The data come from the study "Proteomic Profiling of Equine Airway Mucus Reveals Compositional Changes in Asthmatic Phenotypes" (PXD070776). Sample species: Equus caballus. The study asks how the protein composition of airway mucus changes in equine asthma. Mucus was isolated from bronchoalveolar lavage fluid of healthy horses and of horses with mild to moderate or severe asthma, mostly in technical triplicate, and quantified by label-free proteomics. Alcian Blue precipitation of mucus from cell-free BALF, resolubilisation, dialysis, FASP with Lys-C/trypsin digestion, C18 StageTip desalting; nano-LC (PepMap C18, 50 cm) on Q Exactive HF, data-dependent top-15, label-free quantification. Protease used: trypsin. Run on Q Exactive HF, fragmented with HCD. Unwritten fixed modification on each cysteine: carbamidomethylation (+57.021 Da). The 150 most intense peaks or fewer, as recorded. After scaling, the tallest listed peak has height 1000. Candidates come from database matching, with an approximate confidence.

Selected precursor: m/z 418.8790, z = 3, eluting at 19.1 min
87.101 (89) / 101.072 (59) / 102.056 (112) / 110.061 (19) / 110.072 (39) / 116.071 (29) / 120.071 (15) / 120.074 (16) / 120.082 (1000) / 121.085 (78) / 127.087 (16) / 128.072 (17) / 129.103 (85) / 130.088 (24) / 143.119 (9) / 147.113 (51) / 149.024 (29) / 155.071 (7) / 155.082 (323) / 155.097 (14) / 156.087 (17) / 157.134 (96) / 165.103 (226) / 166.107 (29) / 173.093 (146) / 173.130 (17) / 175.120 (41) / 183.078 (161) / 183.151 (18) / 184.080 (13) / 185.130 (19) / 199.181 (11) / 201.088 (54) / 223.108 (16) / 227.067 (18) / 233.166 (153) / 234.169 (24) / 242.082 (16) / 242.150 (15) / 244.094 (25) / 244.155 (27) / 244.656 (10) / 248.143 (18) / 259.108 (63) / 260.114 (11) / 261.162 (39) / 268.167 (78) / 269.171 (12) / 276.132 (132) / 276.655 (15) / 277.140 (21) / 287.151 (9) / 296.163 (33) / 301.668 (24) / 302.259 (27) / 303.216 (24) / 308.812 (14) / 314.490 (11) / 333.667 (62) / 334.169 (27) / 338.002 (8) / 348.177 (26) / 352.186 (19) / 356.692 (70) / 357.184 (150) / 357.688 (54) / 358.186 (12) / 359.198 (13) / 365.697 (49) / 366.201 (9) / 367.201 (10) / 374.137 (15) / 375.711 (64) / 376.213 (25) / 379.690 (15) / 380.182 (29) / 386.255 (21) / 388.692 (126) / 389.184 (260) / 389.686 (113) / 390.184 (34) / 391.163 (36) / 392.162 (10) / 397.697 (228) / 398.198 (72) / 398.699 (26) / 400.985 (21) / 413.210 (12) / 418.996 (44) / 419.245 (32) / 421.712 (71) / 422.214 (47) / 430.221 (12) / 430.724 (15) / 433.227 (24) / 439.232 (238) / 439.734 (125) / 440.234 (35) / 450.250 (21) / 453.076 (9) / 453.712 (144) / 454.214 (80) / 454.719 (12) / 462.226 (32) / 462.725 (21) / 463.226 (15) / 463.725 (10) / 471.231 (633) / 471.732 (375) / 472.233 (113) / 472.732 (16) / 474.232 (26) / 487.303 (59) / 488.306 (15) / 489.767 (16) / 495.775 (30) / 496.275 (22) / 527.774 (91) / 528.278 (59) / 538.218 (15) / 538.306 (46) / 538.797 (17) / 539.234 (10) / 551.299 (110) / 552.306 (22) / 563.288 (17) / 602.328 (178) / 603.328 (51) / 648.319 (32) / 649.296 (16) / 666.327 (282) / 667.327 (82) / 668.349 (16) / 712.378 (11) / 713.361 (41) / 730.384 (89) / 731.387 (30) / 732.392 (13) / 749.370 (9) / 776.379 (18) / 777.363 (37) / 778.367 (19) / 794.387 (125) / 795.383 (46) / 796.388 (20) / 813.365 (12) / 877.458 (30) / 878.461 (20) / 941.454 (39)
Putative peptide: EAIFQDTM(ox)RK
Match confidence: 99%
Not ruled out: none found
Modified residues: oxidation on M8
Formula: C53H87N15O18S
Monoisotopic mass: 1253.6074 Da
Bond coverage: 9 of 9
Source protein: Pulmonary surfactant-associated protein B (SFTPB, F7DYC4)
Protein positions: 84-93
Taxon: Equus caballus
Neutral mass: 1253.615 Da
Stretches of unproven order: none
Matched peaks:
* 101.072 = Q immonium
* 102.056 = a1
* 120.082 = F immonium
* 121.085 = F immonium 13C
* 129.103 = y1-H2O
* 130.088 = y1-NH3
* 147.113 = y1
* 157.134 = AI-CO internal
* 173.093 = a2
* 183.078 = b2-H2O
* 184.080 = b2-H2O 13C
* 185.130 = AI internal
* 201.088 = b2
* 233.166 = IF-CO internal
* 234.169 = IF-CO internal 13C
* 244.094 = QD internal
* 261.162 = IF internal
* 296.163 = b3-H2O
* 301.668 = y5-CH4SO^2
* 303.216 = y2
* 314.490 = y7^3
* 333.667 = y5^2
* 334.169 = y5^2 13C
* 352.186 = y8^3
* 365.697 = y6-CH4SO^2
* 366.201 = y6-CH4SO^2 13C
* 386.255 = y3-CH4SO
* 388.692 = y6-H2O^2
* 389.184 = y6-NH3^2
* 389.686 = y6-NH3^2 13C
* 391.163 = FQD internal
* 392.162 = FQD internal 13C
* 397.697 = y6^2
* 398.198 = y6^2 13C
* 398.699 = y6^2 13C2
* 433.227 = y3-NH3
* 439.232 = y7-CH4SO^2
* 439.734 = y7-CH4SO^2 13C
* 440.234 = y7-CH4SO^2 13C2
* 450.250 = y3
* 462.226 = y7-H2O^2
* 462.725 = y7-H2O^2 13C
* 463.226 = y7-H2O^2 13C2
* 463.725 = y7-H2O^2 13C3
* 471.231 = y7^2
* 471.732 = y7^2 13C
* 472.233 = y7^2 13C2
* 472.732 = y7^2 13C3
* 487.303 = y4-CH4SO
* 488.306 = y4-CH4SO 13C
* 495.775 = y8-CH4SO^2
* 496.275 = y8-CH4SO^2 13C
* 527.774 = y8^2
* 528.278 = y8^2 13C
* 551.299 = y4
* 552.306 = y4 13C
* 563.288 = y9^2
* 602.328 = y5-CH4SO
* 603.328 = y5-CH4SO 13C
* 648.319 = y5-H2O
* 649.296 = y5-NH3
* 666.327 = y5
* 667.327 = y5 13C
* 730.384 = y6-CH4SO
* 731.387 = y6-CH4SO 13C
* 732.392 = y6-CH4SO 13C2
* 776.379 = y6-H2O
* 777.363 = y6-NH3
* 778.367 = y6-NH3 13C
* 794.387 = y6
* 877.458 = y7-CH4SO
* 878.461 = y7-CH4SO 13C
* 941.454 = y7